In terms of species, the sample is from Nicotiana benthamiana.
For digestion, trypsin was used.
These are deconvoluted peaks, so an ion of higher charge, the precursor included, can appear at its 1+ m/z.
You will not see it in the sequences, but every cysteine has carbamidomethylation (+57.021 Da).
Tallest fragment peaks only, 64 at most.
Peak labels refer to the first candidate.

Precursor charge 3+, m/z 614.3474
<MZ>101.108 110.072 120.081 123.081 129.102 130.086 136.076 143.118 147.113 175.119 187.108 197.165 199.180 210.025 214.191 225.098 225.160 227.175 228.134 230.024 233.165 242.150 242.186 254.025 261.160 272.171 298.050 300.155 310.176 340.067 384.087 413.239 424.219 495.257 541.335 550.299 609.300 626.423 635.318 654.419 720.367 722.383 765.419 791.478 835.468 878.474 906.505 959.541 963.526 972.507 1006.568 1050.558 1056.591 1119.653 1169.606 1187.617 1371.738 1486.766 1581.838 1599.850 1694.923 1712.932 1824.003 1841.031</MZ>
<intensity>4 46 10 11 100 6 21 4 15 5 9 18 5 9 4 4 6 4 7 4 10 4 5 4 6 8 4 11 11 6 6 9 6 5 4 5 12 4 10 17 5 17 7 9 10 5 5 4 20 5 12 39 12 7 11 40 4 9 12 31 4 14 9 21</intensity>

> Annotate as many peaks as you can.
  147.113 y1
  310.176 y2
  424.219 y3
  495.257 y4
  609.300 y5
  722.383 y6
  835.468 y7
  906.505 y8
  963.526 y9
  1050.558 y10
  1187.617 y11
  1371.738 y13
  1486.766 y14
  1599.850 y15
  1712.932 y16
  242.186 b2
  541.335 b5
  654.419 b6
  791.478 b7
  1006.568 b10
  1119.653 b11
  1694.923 b16
  129.102 y1-H2O
  130.086 y1-NH3
  1169.606 y11-H2O
  1581.838 y15-H2O
  225.160 b2-NH3
  101.108 a1
  214.191 a2
  626.423 a6
  1841.031 prec
  199.180 II-CO internal
  225.098 HS internal
  227.175 II internal
  228.134 LN internal
  242.150 GAL internal
  300.155 IDA internal
  413.239 IIDA internal
  110.072 immonium H
  136.076 immonium Y

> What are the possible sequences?
KIIDAIHSGALLNANYK - 99%

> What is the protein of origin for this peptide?
phosphoenolpyruvate carboxykinase (ATP) (LOC104235885, A0A1U7XED9, Nicotiana sylvestris), residues 573 to 589 (other genes whose proteins hold it: 1).

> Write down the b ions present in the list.
b2, b5, b6, b7, b10, b11 and b16.